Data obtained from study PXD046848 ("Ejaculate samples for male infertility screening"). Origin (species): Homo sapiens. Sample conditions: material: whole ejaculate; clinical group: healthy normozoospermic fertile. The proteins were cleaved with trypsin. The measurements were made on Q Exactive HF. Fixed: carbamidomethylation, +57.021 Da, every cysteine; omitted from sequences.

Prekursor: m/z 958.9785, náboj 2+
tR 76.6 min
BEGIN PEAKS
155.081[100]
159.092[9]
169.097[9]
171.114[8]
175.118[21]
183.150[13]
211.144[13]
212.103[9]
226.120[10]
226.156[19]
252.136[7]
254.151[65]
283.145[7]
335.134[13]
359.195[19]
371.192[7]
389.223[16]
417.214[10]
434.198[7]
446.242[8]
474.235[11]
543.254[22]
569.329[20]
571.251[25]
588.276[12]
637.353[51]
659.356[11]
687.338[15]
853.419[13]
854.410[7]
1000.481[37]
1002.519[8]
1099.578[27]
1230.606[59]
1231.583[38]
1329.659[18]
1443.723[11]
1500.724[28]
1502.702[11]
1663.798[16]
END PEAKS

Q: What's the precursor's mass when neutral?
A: 1915.942 Da, the result of (m/z minus 1.00728) times 2.

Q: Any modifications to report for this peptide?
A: No, none.

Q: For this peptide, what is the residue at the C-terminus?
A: Arginine (R)

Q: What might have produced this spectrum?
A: {"PGVYGNVMVFTDWIYR": "confident"}

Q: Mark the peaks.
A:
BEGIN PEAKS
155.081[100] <b2>
159.092[9] <imm(W)>
169.097[9] <?>
171.114[8] <?>
175.118[21] <y1>
183.150[13] <?>
211.144[13] <?>
212.103[9] <?>
226.120[10] <?>
226.156[19] <a3>
252.136[7] <?>
254.151[65] <b3>
283.145[7] <?>
335.134[13] <internal YGN>
359.195[19] <?>
371.192[7] <?>
389.223[16] <?>
417.214[10] <b4>
434.198[7] <?>
446.242[8] <a5>
474.235[11] <b5>
543.254[22] <?>
569.329[20] <?>
571.251[25] <b6-17>
588.276[12] <b6>
637.353[51] <y4>
659.356[11] <a7>
687.338[15] <b7>
853.419[13] <y6>
854.410[7] <?>
1000.481[37] <y7>
1002.519[8] <?>
1099.578[27] <y8>
1230.606[59] <y9>
1231.583[38] <?>
1329.659[18] <y10>
1443.723[11] <y11>
1500.724[28] <y12>
1502.702[11] <?>
1663.798[16] <y13>
END PEAKS